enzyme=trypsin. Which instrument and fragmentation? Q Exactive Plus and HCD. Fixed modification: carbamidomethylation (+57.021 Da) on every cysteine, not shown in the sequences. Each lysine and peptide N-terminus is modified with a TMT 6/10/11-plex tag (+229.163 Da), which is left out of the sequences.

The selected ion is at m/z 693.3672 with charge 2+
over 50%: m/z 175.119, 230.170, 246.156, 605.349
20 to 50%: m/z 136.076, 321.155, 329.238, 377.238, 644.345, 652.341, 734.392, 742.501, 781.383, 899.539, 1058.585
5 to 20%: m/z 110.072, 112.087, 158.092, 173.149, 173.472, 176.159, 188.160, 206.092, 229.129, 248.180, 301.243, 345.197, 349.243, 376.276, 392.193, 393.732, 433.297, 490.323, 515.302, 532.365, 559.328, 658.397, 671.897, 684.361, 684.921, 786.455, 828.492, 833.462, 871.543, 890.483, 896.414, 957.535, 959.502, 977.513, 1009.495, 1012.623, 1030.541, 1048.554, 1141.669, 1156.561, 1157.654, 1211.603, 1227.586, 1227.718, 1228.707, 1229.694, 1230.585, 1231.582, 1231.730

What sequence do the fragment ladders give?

Taking the precursor at m/z 693.3672 with its charge of 2+, we get a neutral mass of 1384.720 Da.

y ladder, starting at 19.018 for water plus a proton, read from the C-terminus:
y1 175.119: +156.101 = R
y? 652.341: +477.222 = a gap, left open
y? 781.383: +129.042 = E
y? 896.414: +115.031 = D
y? 1009.495: +113.081 = L/I
Remainder from the last y ion to MH+: 376.23 = F with the terminal +229.16

Series: b; read from: N-terminus; start: a proton (1.007):
b1 377.238: +376.231 = F with the terminal +229.16
b2 490.323: +113.085 = L/I
b3 605.349: +115.026 = D
b4 734.392: +129.043 = E
b5 833.462: +99.070 = V
b6 890.483: +57.021 = G
b7 977.513: +87.030 = S
b8 1048.554: +71.041 = A
The whole peptide (MH+ - H2O) lies 319.16 above the last b ion, matching a gap (could be R + Y, in either order)

From b 1048.554, y 175.119 and the neutral mass: 163.06 = Y

The match is the peptide FLDEVGSAYR. Its calculated mass is 1384.719 Da. The mass differences alone cannot distinguish L from I.

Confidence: 99%
Labelled peaks: 112.087 R-NH3 immonium, 136.076 Y immonium, 158.092 y1-NH3, 175.119 y1, 230.170 whole tag, 321.155 y2-NH3, 349.243 a1, 377.238 b1, 392.193 y3-NH3, 490.323 b2, 605.349 b3, 652.341 y6, 684.361 precursor-H2O^2+, 734.392 b4, 781.383 y7, 833.462 b5, 890.483 b6, 896.414 y8, 959.502 b7-H2O, 977.513 b7, 1009.495 y9, 1030.541 b8-H2O, 1048.554 b8
Probably mixed in: VTEVQLLEAR (2+), giving 246.156 y2, 559.328 b3, 658.397 b4, 786.455 b5, 828.492 y7, 899.539 b6, 957.535 y8, 1012.623 b7, 1058.585 y9, 1141.669 b8